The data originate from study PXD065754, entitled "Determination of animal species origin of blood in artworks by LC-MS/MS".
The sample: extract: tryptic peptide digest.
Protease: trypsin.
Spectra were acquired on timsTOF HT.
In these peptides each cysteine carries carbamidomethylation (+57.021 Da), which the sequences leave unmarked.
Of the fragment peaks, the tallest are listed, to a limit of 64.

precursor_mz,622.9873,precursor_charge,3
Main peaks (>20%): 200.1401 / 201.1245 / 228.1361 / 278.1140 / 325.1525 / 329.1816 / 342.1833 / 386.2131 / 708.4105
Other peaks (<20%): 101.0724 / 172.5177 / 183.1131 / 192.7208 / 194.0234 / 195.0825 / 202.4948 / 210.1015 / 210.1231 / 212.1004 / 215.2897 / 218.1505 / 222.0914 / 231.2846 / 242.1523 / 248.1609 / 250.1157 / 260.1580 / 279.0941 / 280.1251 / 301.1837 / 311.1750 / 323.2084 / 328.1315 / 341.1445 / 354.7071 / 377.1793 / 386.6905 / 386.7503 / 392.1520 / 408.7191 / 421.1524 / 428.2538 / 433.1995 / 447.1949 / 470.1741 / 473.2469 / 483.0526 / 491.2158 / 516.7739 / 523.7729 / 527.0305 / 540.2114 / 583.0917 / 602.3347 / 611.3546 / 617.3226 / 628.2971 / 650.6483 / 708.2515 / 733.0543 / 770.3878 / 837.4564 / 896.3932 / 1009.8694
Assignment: SIQVNYNPNEPPKPNR - 90%
Precursor error: +0.9 ppm | Intensity explained: 43% | Cleavages seen: 7 of 15 | Protein: Fibrinogen C-terminal domain-containing protein (FGG, A0ABI7YZQ5) | Position in protein: 89-104 | Protein's organism: Felis catus | Order taken from the database: S1-I2, N5-N9, P12-K13, P14-R16
Explained peaks:
ion	m/z
b2-18	183.1131
b2	201.1245
a3	301.1837
b3-18	311.1750
int(PPK)	323.2084
b3	329.1816
int(PNE)	341.1445
y6^2	354.7071
int(VNY)	377.1793
y3	386.2131
b4	428.2538
y5	611.3546
precursor-17^3	617.3226
y6	708.4105
y7	837.4564